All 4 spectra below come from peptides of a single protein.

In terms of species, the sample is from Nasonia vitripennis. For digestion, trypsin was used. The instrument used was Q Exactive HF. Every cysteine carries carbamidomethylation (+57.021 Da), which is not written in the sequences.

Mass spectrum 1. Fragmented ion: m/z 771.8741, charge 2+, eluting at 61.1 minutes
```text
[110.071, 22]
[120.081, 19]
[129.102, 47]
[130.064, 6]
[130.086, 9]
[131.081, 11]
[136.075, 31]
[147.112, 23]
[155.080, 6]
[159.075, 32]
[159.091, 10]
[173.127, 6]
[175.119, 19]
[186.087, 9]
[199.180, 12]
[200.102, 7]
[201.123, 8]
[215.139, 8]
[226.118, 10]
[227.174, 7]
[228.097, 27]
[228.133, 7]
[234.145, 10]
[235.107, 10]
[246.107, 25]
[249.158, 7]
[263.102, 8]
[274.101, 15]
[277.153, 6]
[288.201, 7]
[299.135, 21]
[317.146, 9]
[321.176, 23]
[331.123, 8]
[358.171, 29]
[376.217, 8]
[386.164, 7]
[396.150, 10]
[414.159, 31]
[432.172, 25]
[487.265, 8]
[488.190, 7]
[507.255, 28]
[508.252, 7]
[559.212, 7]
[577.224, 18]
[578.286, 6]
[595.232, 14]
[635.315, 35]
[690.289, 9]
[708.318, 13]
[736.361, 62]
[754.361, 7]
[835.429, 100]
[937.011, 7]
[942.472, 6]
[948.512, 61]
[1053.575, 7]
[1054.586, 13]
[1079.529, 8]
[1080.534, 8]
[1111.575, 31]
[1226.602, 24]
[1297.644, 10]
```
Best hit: TGSADYIVTGAWSSK, probability 99%
Matched peaks: 147.11 y1+, 234.15 y2+, 321.18 y3+, 507.26 y4+, 578.29 y5+, 635.32 y6+, 736.36 y7+, 835.43 y8+, 948.51 y9+, 1111.58 y10+, 1226.60 y11+, 1297.64 y12+, 159.08 b2+, 246.11 b3+, 317.15 b4+, 432.17 b5+, 595.23 b6+, 708.32 b7+, 129.10 y1-H2O+, 130.09 y1-NH3+, 228.10 b3-H2O+, 299.14 b4-H2O+, 414.16 b5-H2O+, 577.22 b6-H2O+, 131.08 a2+, 173.13 int. VT-CO, 201.12 int. VT, 249.16 int. YI-CO, 274.10 int. SAD, 277.15 int. YI, 331.12 int. GSAD, 136.08 immonium Y, 159.09 immonium W

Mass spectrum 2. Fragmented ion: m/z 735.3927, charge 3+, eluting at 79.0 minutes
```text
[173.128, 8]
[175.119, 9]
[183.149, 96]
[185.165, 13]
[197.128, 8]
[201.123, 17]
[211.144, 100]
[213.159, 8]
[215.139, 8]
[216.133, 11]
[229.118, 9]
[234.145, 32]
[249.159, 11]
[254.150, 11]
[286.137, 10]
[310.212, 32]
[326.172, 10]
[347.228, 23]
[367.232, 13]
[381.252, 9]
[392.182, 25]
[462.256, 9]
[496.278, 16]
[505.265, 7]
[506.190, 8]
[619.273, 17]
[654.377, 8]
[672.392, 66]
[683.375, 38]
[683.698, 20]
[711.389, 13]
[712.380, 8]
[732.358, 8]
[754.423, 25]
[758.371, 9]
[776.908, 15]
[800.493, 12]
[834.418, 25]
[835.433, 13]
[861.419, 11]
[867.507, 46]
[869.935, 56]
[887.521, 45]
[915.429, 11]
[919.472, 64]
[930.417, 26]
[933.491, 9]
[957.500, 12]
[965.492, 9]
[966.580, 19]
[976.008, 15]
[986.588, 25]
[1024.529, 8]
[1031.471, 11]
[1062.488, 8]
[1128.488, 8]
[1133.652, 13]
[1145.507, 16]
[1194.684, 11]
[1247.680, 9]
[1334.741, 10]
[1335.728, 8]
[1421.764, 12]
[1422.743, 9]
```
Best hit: GVPLVADMSSNFVSKPLDISK, probability 99%
Matched peaks: 234.15 y2+, 347.23 y3+, 462.26 y4+, 672.39 y6+, 800.49 y7+, 887.52 y8+, 986.59 y9+, 1133.65 y10+, 1247.68 y11+, 1334.74 y12+, 1421.76 y13+, 711.39 y13++, 776.91 y14++, 834.42 y15++, 869.94 y16++, 919.47 y17++, 976.01 y18++, 1024.53 y19++, 254.15 b3+, 367.23 b4+, 216.13 y2-H2O+, 654.38 y6-H2O+, 861.42 y16-NH3++, 758.37 b15-NH3++, 173.13 int. IS-CO, 183.15 int. PL-CO, 185.17 int. LV-CO, 197.13 int. VP, 201.12 int. IS, 211.14 int. PL, 213.16 int. LV, 229.12 int. LD, 310.21 int. VPL, 326.17 int. PLD, 381.25 int. PLVA, 496.28 int. PLVAD

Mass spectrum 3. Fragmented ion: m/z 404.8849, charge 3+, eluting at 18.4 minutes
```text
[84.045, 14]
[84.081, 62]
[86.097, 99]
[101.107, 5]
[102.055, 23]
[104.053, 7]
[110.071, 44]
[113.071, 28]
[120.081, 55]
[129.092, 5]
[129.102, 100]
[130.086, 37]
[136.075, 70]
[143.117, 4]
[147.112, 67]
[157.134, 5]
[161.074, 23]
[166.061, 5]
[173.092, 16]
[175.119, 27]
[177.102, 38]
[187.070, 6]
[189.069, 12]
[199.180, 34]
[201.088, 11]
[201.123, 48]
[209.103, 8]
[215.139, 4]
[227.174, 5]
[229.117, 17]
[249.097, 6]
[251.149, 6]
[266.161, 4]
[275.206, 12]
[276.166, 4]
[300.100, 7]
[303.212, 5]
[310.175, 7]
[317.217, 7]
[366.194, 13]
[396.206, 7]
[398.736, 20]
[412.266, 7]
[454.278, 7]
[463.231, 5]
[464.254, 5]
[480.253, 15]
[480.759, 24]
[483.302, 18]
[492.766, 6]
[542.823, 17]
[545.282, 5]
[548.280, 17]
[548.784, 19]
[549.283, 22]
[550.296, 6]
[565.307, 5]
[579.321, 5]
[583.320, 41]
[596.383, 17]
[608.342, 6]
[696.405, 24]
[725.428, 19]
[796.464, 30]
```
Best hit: VEGMAELAHKK, probability 99%
Matched peaks: 147.11 y1+, 275.21 y2+, 412.27 y3+, 483.30 y4+, 596.38 y5+, 725.43 y6+, 796.46 y7+, 398.74 y7++, 464.25 y8++, 492.77 y9++, 229.12 b2+, 129.10 y1-H2O+, 130.09 y1-NH3+, 548.28 y10-H2O++, 201.12 a2+, 84.05 immonium E-H2O, 84.08 immonium K-NH3, 86.10 immonium L/I, 101.11 immonium K, 102.06 immonium E, 104.05 immonium M, 110.07 immonium H, 548.78 y10-H2O++ M+1, 549.28 y10-H2O++ M+2

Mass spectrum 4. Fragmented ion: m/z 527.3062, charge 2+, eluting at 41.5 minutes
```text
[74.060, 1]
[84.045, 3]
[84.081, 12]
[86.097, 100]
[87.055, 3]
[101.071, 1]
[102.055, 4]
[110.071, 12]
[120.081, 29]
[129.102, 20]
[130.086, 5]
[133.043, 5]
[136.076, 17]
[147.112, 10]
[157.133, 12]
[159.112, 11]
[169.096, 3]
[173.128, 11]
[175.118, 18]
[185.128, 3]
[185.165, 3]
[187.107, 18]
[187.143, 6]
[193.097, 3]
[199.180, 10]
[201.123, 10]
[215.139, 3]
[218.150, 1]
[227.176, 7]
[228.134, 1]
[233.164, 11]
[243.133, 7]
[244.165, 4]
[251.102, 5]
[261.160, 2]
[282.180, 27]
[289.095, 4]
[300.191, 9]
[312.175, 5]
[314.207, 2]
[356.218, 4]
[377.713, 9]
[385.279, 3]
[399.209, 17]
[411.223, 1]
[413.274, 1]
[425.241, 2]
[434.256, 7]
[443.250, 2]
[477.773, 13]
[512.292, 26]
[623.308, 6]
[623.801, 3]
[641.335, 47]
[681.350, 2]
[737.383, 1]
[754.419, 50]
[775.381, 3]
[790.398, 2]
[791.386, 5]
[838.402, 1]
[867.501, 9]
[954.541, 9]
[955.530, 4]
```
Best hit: VSILEISHR, probability 99%
Matched peaks: 175.12 y1+, 312.18 y2+, 399.21 y3+, 512.29 y4+, 641.34 y5+, 754.42 y6+, 377.71 y6++, 867.50 y7+, 434.26 y7++, 954.54 y8+, 477.77 y8++, 187.11 b2+, 300.19 b3+, 413.27 b4+, 169.10 b2-H2O+, 282.18 b3-H2O+, 159.11 a2+, 385.28 a4+, 173.13 int. SI-CO, 199.18 int. IL-CO, 201.12 int. SI, 215.14 int. LE-CO, 227.18 int. IL, 243.13 int. LE, 314.21 int. SIL, 356.22 int. ILE, 443.25 int. SILE, 84.05 immonium E-H2O, 86.10 immonium L/I, 102.06 immonium E, 110.07 immonium H

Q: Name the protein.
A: phosphoserine transaminase (100116064, A0A7M7LLB6).

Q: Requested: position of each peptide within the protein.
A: VSILEISHR (39-47), TGSADYIVTGAWSSK (95-109), GVPLVADMSSNFVSKPLDISK (169-189), VEGMAELAHKK (263-273).

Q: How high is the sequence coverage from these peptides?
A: 56 of its 366 residues (15%).